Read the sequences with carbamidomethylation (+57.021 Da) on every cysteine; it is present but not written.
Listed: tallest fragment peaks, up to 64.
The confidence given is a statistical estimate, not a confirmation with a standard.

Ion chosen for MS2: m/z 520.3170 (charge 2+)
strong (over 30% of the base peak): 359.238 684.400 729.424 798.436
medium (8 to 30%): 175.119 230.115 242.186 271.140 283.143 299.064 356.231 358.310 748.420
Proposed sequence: IKNPIDLAR (prob. 98%)
Formula: C46H82N14O13
Calculated monoisotopic mass: 1038.6186 Da
Mass error: +0.8 ppm
Share of listed intensity explained: 69%
Bond coverage: 4 of 8
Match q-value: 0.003
Precursor neutral mass: 1038.619 Da
Matched peaks: y1 175.119; y3 359.238; y6 684.400; y7 798.436; b2 242.186; b3 356.231

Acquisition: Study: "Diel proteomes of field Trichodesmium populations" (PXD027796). The sample: organism: Trichodesmium; material: colonies of mixed morphology; setting: open ocean surface, subtropical Atlantic; extract: SDS protein extract, tryptic digest. Digestion enzyme: trypsin. Analysis was carried out on Q Exactive HF.